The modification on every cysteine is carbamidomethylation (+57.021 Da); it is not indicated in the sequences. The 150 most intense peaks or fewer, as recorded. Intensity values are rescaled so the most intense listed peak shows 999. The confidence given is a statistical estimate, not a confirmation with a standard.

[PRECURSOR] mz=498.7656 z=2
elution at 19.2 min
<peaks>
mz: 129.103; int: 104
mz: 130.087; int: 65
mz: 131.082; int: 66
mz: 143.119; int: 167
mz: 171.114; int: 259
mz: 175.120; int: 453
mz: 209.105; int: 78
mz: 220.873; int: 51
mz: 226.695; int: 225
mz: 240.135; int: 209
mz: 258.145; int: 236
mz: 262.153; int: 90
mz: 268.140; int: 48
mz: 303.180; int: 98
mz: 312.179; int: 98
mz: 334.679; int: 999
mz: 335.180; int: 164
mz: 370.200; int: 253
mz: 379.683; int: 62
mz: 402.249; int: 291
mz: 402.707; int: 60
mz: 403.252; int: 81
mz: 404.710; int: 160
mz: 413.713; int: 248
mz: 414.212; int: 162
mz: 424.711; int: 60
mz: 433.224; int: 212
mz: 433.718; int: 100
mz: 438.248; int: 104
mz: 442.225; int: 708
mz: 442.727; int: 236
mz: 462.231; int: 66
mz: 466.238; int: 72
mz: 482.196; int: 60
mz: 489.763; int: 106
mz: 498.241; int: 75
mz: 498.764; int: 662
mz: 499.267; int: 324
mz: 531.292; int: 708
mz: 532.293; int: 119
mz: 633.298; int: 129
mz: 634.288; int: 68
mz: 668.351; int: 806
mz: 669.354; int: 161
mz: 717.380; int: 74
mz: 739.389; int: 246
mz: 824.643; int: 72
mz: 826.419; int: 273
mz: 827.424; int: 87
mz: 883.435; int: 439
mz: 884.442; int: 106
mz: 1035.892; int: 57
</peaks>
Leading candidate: LGSAHEVQR
Confidence in the match: 99%
Alternative assignments: none close
Modified residues: none | Formula: C41H69N15O14 | Monoisotopic mass: 995.5148 Da | Error: +1.8 ppm | Explained intensity: 86% | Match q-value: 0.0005 | Protein: Spectrin alpha chain, non-erythrocytic 1 (SPTAN1, Q13813) | Species: Homo sapiens | Observed mass: 995.517 Da | Termini: one end was not made by the enzyme | Order taken from the database: none
Interpreted peaks:
143.119: a2
171.114: b2
175.120: y1
209.105: AH internal
240.135: b3-H2O
258.145: b3
303.180: y2
334.679: y5++
335.180: y5++ 13C
370.200: y6++
402.249: y3
402.707: b8-H2O++
403.252: y3 13C
404.710: y7-H2O++
413.713: y7++
414.212: y7++ 13C
433.224: y8-H2O++
438.248: a5
442.225: y8++
442.727: y8++ 13C
466.238: b5
489.763: parent-H2O++
498.764: parent++
499.267: parent++ 13C
531.292: y4
532.293: y4 13C
668.351: y5
669.354: y5 13C
739.389: y6
826.419: y7
827.424: y7 13C
883.435: y8
884.442: y8 13C

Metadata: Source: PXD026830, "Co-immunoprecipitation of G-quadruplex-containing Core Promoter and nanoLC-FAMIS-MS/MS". Taxonomy: Homo sapiens. The study asks how G-quadruplex structures in core promoter DNA influence transcription by identifying nuclear proteins that bind a biotin-labeled G4-forming core promoter DNA. Pull-downs with HEK293T nuclear extract were done with or without the G4-stabilizing ligand TMPyP4 (20 µM). The peptides result from digestion with trypsin. Spectra from Orbitrap Exploris 480, fragmentation method HCD.